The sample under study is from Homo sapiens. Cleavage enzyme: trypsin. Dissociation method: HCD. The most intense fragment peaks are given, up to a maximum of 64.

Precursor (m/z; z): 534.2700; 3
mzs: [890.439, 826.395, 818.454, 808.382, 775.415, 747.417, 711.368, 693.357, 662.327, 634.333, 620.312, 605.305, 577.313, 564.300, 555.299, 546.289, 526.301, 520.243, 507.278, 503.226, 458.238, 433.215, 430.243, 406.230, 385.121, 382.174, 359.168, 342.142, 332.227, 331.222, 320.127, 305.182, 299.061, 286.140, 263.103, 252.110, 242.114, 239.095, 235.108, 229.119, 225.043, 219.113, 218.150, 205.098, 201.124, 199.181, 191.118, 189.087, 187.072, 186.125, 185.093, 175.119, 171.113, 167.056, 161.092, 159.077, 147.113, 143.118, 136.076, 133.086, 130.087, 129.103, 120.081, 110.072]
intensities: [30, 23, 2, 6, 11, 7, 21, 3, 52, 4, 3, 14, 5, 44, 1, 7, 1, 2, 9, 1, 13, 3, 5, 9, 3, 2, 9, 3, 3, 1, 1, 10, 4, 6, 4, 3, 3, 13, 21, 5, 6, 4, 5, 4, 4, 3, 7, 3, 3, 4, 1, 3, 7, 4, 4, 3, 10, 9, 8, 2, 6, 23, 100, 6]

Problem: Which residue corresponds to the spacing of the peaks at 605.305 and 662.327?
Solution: The gap comes to 57.022. The residue that fits is glycine (G), residue mass 57.021.

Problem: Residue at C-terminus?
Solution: Lysine, symbol K.

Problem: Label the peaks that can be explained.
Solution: {"imm. F": 120.081, "y1-18": 129.103, "y1-17": 130.087, "int(GL-28)": 143.118, "y1": 147.113, "int(GT)": 159.077, "int(TS-28)": 161.092, "int(GL)": 171.113, "int(TS)": 189.087, "y2-17": 201.124, "int(FG)": 205.098, "y2": 218.150, "int(LD)": 229.119, "int(DF-28)": 235.108, "int(DF)": 263.103, "int(GLD)": 286.140, "y3": 305.182, "int(DFG)": 320.127, "b3-17": 342.142, "b3": 359.168, "y4": 406.230, "a4": 430.243, "b4": 458.238, "y5": 507.278, "y6-18": 546.289, "y6": 564.300, "a5": 577.313, "b5": 605.305, "a6": 634.333, "b6": 662.327, "y7-18": 693.357, "y7": 711.368, "a7": 747.417, "b7": 775.415, "y8-18": 808.382, "y8": 826.395, "b8": 890.439}

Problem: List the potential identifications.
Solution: SRDVFGLDFGTTSAK (very strong)

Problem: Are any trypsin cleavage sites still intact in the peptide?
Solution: 1 in total, after R2.

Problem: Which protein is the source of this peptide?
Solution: Leucine-zipper-like transcriptional regulator 1 (LZTR1, Q8N653), residues 361 to 375.

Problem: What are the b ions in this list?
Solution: b3, b4, b5, b6, b7 and b8.